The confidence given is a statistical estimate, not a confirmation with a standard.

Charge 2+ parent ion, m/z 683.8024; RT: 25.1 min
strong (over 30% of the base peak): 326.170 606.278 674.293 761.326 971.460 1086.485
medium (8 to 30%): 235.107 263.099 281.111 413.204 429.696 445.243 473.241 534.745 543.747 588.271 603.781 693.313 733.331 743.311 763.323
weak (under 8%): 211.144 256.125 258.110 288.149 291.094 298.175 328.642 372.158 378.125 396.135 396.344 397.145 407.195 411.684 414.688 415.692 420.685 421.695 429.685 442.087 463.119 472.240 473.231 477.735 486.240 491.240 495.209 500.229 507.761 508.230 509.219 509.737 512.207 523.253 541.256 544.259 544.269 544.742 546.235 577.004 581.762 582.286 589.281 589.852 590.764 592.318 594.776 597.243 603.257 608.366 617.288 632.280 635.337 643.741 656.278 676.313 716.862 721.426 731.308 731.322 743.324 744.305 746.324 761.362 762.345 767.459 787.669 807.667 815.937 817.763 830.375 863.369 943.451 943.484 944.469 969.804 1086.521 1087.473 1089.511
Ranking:
* MREEGASPLDFD (99%)
Mods: none; Formula: C57H87N15O22S; Precursor error: +2.3 ppm; Intensity explained: 74%; Bond coverage: 9 of 11; From protein: Vesicle-fusing ATPase (Nsf, P46460); Taxon: Mus musculus; Residues the ladder does not order: M1-R2
Annotated peaks:
- b7, 761.33
- y5, 606.28
- b10, 1086.49
- internal-PLD, 326.17
- b9, 971.46
- b6, 674.29
- y2, 281.11
- b10++, 543.75
- a7, 733.33
- internal-SPLD, 413.20
- y6, 693.31
- b7-H2O, 743.31
- y2-H2O, 263.10
- b10-H2O++, 534.75
- b8++, 429.70
- y5-H2O, 588.27
- internal-PLDF, 473.24
- b11++, 617.29
- b9++, 486.24
- b5, 603.26
- b4, 546.24
- b8-H2O++, 420.69
- y3, 396.14
- b7-NH3, 744.31
- internal-SPL, 298.18
- y3-H2O, 378.13
- b6-H2O, 656.28
- y4, 509.22
- b2, 288.15
- b7-H2O++, 372.16
- y7-H2O, 746.32
- internal-EGA, 258.11
- internal-PL, 211.14
- b6-H2O++, 328.64

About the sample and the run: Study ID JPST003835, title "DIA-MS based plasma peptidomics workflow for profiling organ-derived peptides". Sample origin: Mus musculus. Recorded for this sample: material: hippocampus; extract: endogenous peptide extract. No protease digestion was performed before the peptides were measured. Mass spectrometer used: timsTOF HT.